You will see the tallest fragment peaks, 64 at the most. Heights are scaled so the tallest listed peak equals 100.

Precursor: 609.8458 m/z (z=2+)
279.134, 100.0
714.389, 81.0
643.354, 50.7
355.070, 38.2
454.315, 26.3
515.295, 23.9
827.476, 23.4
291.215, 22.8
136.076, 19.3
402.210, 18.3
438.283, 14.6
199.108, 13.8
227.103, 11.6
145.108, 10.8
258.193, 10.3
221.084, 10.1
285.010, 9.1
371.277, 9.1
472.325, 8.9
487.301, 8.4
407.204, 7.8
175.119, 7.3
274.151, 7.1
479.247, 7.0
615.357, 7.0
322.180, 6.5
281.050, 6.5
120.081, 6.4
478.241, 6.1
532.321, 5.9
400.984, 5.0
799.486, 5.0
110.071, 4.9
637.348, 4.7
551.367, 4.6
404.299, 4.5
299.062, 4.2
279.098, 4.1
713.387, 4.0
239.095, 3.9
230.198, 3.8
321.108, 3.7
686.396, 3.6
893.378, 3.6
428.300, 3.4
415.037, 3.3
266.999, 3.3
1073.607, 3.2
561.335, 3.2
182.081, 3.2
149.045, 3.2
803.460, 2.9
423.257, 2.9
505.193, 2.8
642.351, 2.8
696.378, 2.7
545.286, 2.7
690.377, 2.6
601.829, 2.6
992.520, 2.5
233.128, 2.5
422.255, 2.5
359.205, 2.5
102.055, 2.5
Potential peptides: {"[iTRAQ4plex]-EQLQALIPY": 0.99}
Mods: an iTRAQ 4-plex tag on the N-terminus
Chemical formula: C54[13C]3H91N12[15N]O16
Error: -0.6 ppm
Matched intensity: 52%
Bonds covered: 8 of 8
Protein match: Atlastin-3 (Atl3, Q91YH5)
Residues: 291-299
Taxon: Mus musculus
Neutral mass: 1217.677 Da
Residues whose order the peaks leave open: none
Peak annotations: 102.055 (immonium E), 136.076 (immonium Y), 145.108 (intact tag), 182.081 (y1), 274.151 (b1), 279.134 (y2), 402.210 (b2), 487.301 (a3), 515.295 (b3), 615.357 (a4), 643.354 (b4), 686.396 (a5), 696.378 (b5-H2O), 714.389 (b5), 827.476 (b6)

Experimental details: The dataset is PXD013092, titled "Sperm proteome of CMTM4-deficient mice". Species: Mus musculus. The sample: material: sperm; itraq mix: Cmtm4 knockout and wild type. Peptides were generated by digestion with trypsin. For these measurements the instrument was Q Exactive.